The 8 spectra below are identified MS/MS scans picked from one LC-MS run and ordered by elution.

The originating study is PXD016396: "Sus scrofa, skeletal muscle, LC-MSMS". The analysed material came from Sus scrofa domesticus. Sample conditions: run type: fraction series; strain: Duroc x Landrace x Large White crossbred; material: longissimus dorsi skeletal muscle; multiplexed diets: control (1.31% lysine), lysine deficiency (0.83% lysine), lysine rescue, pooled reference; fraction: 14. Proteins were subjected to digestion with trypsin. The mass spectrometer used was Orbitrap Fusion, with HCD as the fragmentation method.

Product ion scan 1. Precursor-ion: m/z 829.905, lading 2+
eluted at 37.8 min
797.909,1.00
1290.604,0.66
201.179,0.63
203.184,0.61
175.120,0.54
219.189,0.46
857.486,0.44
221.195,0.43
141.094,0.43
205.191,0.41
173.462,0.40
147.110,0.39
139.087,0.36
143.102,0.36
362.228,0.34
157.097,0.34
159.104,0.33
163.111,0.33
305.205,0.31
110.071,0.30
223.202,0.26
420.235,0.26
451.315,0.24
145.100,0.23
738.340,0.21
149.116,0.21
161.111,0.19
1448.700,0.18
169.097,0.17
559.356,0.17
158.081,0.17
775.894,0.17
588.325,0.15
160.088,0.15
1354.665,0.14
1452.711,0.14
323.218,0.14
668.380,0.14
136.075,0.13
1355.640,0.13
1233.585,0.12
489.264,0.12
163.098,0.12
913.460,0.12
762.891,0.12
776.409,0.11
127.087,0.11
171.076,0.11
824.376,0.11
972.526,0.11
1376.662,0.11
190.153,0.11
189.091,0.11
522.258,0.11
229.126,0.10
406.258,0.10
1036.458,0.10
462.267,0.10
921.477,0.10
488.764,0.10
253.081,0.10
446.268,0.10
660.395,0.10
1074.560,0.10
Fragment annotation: 175.120 [y1] | 229.126 [y2-NH3] | 362.228 [b1] | 446.268 [y4] | 522.258 [b2] | 559.356 [y5] | 660.395 [y6] | 738.340 [b4] | 797.909 [precursor-CH4SO^2] | 921.477 [y8] | 1036.458 [b7-CH4SO] | 1233.585 [y11-CH4SO]
Plausible peptides:
- [iTRAQ8plex]-GC[Carbamidomethyl]TDNM[Oxidation]TLTVAR 90%
Theoretical neutral mass: 1657.8070 Da
Bonds covered: 7 of 11

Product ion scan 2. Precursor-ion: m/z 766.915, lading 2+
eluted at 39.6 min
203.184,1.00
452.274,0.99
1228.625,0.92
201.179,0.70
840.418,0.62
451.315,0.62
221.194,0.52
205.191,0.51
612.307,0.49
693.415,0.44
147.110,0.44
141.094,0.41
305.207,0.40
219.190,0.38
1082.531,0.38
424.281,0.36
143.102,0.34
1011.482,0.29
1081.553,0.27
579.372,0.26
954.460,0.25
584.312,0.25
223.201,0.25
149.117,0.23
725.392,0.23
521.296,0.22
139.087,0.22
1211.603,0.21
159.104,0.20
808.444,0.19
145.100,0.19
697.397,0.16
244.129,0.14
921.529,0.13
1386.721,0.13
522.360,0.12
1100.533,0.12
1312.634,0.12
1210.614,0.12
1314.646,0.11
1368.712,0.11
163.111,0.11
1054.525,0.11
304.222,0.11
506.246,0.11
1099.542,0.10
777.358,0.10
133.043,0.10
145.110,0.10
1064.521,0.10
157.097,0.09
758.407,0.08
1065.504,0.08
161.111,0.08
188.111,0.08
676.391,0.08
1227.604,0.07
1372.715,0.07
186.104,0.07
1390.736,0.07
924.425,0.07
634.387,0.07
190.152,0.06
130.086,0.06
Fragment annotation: 133.043 [imm(C(cam))] | 424.281 [a1] | 451.315 [y1] | 452.274 [b1] | 579.372 [y3] | 584.312 [a2] | 612.307 [b2] | 676.391 [y4-NH3] | 693.415 [y4] | 697.397 [a3] | 725.392 [b3] | 758.407 [precursor-NH3^2] | 808.444 [y5] | 840.418 [b4] | 921.529 [y6] | 954.460 [b5] | 1011.482 [b6] | 1065.504 [b7-NH3] | 1081.553 [y7]
Plausible peptides:
- [iTRAQ8plex]-FC[Carbamidomethyl]LDNGAK[iTRAQ8plex] 99%
Theoretical neutral mass: 1531.8278 Da
Bonds covered: 7 of 7

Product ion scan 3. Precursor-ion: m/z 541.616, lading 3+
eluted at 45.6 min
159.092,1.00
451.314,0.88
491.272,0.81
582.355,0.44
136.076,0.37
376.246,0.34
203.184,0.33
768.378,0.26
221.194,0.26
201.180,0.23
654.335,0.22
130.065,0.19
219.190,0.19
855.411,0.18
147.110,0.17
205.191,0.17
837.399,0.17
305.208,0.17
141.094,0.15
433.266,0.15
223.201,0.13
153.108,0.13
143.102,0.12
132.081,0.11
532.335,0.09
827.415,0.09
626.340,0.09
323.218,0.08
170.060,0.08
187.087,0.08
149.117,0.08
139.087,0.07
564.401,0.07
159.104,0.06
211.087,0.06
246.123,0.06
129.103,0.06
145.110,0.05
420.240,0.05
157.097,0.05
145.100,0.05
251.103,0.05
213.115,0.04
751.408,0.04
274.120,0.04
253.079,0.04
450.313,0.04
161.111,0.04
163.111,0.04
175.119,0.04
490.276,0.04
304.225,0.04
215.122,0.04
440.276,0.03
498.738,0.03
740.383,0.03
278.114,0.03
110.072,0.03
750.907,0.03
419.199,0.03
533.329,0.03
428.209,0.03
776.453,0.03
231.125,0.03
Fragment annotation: 136.076 [imm(Y)] | 159.092 [imm(W)] | 278.114 [int YN] | 305.208 [tag ion] | 376.246 [b1] | 451.314 [y1] | 491.272 [b2] | 582.355 [y2] | 626.340 [a3] | 654.335 [b3] | 740.383 [a4] | 751.408 [y3-NH3] | 768.378 [b4] | 827.415 [a5] | 837.399 [b5-H2O] | 855.411 [b5]
Plausible peptides:
- [iTRAQ8plex]-ADYNSWMK[iTRAQ8plex] 99%
Theoretical neutral mass: 1621.8384 Da
Bonds covered: 7 of 7

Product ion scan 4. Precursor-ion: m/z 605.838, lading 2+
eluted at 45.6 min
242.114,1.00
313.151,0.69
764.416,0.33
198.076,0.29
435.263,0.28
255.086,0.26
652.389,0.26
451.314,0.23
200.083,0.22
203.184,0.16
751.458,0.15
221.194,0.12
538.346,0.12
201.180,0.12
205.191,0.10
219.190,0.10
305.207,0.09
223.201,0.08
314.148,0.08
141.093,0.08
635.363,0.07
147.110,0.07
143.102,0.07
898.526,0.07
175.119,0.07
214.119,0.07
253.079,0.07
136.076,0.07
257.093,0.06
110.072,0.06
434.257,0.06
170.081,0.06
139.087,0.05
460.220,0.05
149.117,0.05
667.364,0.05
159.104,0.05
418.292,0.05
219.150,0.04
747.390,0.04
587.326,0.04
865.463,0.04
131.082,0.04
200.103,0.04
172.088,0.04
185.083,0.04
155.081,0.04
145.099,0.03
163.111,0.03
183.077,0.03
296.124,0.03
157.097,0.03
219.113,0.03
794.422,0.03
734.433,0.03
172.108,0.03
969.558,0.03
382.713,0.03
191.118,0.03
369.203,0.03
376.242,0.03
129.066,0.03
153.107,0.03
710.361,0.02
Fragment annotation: 172.108 [int QA-CO] | 191.118 [int AF-CO] | 200.103 [int QA] | 214.119 [a2] | 219.113 [int AF] | 242.114 [b2] | 296.124 [b3-NH3] | 313.151 [b3] | 376.242 [y4^2] | 451.314 [y1] | 460.220 [b4] | 538.346 [y2] | 635.363 [y3-NH3] | 652.389 [y3] | 734.433 [y4-NH3] | 751.458 [y4] | 898.526 [y5] | 969.558 [y6]
Plausible peptides:
- [Acetyl]-AQAFVNSK[iTRAQ8plex] 99%
Theoretical neutral mass: 1209.6660 Da
Bonds covered: 6 of 7

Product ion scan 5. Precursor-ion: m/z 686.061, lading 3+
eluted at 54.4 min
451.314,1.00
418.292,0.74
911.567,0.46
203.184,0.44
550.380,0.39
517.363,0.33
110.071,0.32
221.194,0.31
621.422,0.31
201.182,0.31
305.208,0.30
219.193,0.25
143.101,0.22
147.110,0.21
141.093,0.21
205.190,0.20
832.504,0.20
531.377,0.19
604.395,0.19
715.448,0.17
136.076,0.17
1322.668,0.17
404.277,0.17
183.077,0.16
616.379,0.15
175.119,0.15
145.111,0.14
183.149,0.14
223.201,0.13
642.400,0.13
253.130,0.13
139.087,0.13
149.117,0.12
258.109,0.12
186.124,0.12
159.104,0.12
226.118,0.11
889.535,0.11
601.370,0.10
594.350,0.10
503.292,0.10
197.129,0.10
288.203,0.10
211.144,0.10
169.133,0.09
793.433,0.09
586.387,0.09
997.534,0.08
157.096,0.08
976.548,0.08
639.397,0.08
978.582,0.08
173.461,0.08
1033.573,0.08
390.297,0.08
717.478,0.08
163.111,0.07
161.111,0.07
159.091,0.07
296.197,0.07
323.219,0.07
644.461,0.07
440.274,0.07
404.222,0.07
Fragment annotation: 390.297 [a1] | 418.292 [b1] | 451.314 [y1] | 503.292 [y7-H2O^2] | 517.363 [b2] | 550.380 [y2] | 586.387 [b3-H2O] | 604.395 [b3] | 621.422 [y3] | 717.478 [b4] | 832.504 [b5] | 889.535 [b6] | 976.548 [b7] | 1033.573 [b8] | 1322.668 [b11]
Plausible peptides:
- [iTRAQ8plex]-LVSLDGSGSSDLAVK[iTRAQ8plex] 99%
Theoretical neutral mass: 2055.1673 Da
Bonds covered: 12 of 14

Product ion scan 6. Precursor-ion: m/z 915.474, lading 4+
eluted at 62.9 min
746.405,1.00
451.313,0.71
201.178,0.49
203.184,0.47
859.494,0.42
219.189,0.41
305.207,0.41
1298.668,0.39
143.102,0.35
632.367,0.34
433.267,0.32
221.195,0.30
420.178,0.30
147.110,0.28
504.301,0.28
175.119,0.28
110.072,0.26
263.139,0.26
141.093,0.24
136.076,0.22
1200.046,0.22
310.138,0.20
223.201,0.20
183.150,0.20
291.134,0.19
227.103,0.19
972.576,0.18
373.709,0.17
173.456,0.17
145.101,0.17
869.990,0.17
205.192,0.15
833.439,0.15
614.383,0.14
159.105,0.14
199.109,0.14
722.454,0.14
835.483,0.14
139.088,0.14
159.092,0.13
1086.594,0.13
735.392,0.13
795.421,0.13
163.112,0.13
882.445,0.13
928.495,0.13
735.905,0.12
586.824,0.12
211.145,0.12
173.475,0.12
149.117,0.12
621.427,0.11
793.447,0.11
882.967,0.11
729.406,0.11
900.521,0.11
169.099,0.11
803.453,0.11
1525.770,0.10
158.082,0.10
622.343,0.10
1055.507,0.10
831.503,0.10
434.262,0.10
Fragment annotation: 110.072 [imm(H)] | 433.267 [b1] | 586.824 [b8^2] | 621.427 [y3] | 622.343 [b9^2] | 735.392 [b11^2] | 882.445 [b13^2]
Plausible peptides:
- [iTRAQ8plex]-QFAAIHAEAPEFM[Oxidation]EM[Oxidation]SVEQEILVTGIK[iTRAQ8plex] 90%
Theoretical neutral mass: 3657.8884 Da
Bonds covered: 6 of 26

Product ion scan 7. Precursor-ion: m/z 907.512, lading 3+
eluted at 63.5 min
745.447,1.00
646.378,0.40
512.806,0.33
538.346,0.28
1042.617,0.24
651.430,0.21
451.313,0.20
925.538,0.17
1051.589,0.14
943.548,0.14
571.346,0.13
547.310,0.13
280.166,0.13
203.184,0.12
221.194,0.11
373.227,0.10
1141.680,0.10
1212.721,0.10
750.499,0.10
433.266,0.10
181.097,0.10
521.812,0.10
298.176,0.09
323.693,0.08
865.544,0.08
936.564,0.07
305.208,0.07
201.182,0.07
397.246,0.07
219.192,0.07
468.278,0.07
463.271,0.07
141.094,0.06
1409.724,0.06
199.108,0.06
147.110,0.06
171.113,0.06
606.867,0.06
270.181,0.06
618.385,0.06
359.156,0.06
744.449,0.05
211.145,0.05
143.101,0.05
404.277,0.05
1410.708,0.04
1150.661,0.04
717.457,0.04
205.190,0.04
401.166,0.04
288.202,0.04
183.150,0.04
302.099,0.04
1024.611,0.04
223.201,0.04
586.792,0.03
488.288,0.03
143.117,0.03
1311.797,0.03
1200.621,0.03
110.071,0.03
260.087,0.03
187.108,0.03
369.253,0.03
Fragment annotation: 143.117 [int VA-CO] | 171.113 [int VA] | 181.097 [int PT-H2O] | 199.108 [int PT] | 260.087 [int GSD] | 270.181 [int VVA] | 280.166 [int VPT-H2O] | 298.176 [int VPT] | 302.099 [int DAD] | 359.156 [int VGSD] | 401.166 [int DVDA] | 433.266 [b1] | 451.313 [y1] | 468.278 [int PTVVA] | 538.346 [y2] | 547.310 [b2] | 618.385 [a3] | 646.378 [b3] | 651.430 [y3] | 717.457 [a4] | 745.447 [b4] | 750.499 [y4] | 925.538 [b6-H2O] | 936.564 [y6] | 943.548 [b6] | 1024.611 [b7-H2O] | 1042.617 [b7] | 1051.589 [y7] | 1141.680 [b8] | 1150.661 [y8] | 1212.721 [b9] | 1311.797 [b10] | 1409.724 [y11]
Plausible peptides:
- [iTRAQ8plex]-QNVVPTVVAVGSDVDADVLSK[iTRAQ8plex] 99%
Theoretical neutral mass: 2719.5217 Da
Bonds covered: 16 of 20

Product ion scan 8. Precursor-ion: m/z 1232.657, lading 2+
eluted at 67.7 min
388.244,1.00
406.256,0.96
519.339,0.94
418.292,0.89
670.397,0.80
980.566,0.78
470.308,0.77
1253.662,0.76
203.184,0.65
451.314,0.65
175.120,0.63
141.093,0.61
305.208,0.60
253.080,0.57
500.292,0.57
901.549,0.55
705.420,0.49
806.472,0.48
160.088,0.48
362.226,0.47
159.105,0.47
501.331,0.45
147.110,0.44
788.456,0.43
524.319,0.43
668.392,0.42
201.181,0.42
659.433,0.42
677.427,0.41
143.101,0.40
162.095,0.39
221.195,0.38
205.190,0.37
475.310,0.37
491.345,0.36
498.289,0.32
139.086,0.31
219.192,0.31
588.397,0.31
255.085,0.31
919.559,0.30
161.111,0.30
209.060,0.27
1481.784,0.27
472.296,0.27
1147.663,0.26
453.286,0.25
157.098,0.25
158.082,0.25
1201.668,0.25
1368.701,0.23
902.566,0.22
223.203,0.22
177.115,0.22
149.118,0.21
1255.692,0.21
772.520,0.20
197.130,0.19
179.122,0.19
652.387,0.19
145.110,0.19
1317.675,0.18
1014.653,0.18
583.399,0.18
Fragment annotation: 175.120 [y1] | 406.256 [b1] | 453.286 [y4-NH3] | 470.308 [y4] | 491.345 [a2] | 501.331 [b2-H2O] | 519.339 [b2] | 583.399 [y5] | 677.427 [a3] | 705.420 [b3] | 788.456 [b4-H2O] | 806.472 [b4] | 901.549 [b5-H2O] | 919.559 [b5] | 980.566 [y8-CH4SO] | 1147.663 [b7] | 1253.662 [y11-CH4SO] | 1317.675 [y11] | 1481.784 [y13-CH4SO]
Plausible peptides:
- [iTRAQ8plex]-TLWTILDGTDQM[Oxidation]WLPVVR 99%
Theoretical neutral mass: 2463.3139 Da
Bonds covered: 9 of 17